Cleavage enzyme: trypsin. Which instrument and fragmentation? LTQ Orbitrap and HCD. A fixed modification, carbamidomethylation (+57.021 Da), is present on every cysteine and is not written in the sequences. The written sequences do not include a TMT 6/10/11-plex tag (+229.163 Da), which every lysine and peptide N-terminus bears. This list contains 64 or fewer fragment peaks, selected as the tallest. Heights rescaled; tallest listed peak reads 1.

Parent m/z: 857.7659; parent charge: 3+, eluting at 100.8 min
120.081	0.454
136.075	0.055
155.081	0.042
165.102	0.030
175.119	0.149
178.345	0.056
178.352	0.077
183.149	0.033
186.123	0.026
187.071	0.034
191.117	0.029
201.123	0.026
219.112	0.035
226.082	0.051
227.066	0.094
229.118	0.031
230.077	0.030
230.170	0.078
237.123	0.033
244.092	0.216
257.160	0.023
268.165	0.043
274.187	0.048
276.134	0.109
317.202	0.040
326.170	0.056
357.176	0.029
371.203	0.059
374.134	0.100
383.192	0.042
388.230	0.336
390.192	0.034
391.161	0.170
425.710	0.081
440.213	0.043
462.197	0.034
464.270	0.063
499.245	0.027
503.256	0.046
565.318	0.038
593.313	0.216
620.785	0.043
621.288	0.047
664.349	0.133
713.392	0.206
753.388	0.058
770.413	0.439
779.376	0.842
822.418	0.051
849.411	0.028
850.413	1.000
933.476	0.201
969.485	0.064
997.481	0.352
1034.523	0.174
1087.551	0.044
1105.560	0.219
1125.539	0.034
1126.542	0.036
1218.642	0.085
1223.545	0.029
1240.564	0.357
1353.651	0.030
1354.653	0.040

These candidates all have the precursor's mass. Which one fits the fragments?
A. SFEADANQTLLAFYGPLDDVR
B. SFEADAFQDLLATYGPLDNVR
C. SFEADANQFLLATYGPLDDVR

Choice B (SFEADAFQDLLATYGPLDNVR). Series b and y, matched ions: 8 for A, 20 for B and 8 for C.

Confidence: 99%
Explained peaks: 175.119 -> y1, 274.187 -> y2, 388.230 -> y3, 503.256 -> y4, 713.392 -> y6, 770.413 -> y7, 933.476 -> y8, 1034.523 -> y9, 1105.560 -> y10, 1218.642 -> y11, 317.202 -> b1, 464.270 -> b2, 593.313 -> b3, 664.349 -> b4, 779.376 -> b5, 850.413 -> b6, 997.481 -> b7, 1125.539 -> b8, 1240.564 -> b9, 1353.651 -> b10, 257.160 -> y2-17, 371.203 -> y3-17, 753.388 -> y7-17, 1087.551 -> y10-18, 1223.545 -> b9-17, 565.318 -> a3, 822.418 -> a6, 969.485 -> a7, 155.081 -> int. GP, 187.071 -> int. AD, 191.117 -> int. AF-28, 201.123 -> int. DL-28, 219.112 -> int. AF, 229.118 -> int. DL, 230.077 -> int. DN, 244.092 -> int. QD, 268.165 -> int. GPL, 276.134 -> int. FQ, 326.170 -> int. PLD, 357.176 -> int. QDL, 383.192 -> int. GPLD, 391.161 -> int. FQD, 440.213 -> int. PLDN, 462.197 -> int. DAFQ, 120.081 -> imm F, 136.075 -> imm Y, 230.170 -> whole tag, 1126.542 -> b8 M+1, 1354.653 -> b10 M+1